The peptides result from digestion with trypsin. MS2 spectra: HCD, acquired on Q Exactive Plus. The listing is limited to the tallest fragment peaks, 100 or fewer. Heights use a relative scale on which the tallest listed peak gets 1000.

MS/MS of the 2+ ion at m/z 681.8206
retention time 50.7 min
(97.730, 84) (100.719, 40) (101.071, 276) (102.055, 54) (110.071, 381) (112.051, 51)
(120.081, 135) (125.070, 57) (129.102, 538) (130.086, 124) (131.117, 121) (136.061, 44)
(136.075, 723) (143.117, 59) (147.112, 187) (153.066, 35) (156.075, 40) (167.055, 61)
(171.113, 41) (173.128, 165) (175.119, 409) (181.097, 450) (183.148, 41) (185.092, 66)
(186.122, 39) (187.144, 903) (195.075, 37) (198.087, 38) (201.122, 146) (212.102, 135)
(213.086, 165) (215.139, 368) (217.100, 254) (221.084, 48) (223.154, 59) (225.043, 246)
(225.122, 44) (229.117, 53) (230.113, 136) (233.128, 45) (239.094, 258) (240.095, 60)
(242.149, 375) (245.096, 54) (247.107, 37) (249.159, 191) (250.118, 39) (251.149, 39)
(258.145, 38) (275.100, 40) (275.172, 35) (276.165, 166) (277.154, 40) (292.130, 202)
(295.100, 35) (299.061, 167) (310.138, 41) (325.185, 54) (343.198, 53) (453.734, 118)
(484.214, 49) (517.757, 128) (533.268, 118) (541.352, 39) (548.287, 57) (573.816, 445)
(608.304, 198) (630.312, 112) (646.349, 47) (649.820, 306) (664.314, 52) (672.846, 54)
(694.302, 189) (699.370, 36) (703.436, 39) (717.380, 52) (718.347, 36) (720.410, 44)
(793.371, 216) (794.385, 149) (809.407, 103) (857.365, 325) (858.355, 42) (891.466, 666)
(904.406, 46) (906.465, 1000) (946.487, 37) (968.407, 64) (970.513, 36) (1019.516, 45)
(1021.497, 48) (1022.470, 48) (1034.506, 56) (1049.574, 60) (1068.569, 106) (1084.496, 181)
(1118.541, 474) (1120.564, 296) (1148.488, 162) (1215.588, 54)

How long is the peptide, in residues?
Its length is 11 residues.

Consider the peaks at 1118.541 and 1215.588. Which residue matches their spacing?
Measured gap 97.047 versus residue mass 97.053: a match to proline (P).

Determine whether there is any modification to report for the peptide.
Yes, the peptide is modified: oxidation on M1.

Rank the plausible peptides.
M[+15.9949]PPDPYLQETR [99%]

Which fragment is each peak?
906.465 y7
136.075 imm Y
1118.541 y9
181.097 b2-CH4SO
175.119 y1
649.820 prec-CH4SO++
101.071 imm Q
217.100 a2
608.304 y10++
276.165 y2
533.268 y4
453.734 y7++
809.407 y6
245.096 b2
102.055 imm E
1215.588 y10
1021.497 y8
646.349 y5
310.138 internal PPD

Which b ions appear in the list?
b2.

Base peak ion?
The ion at m/z 906.465 is y7, corresponding to the last 7 residues (PYLQETR), charge 1+.

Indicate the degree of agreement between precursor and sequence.
Using the theoretical m/z of 681.8216, one obtains an error of -1.4 ppm.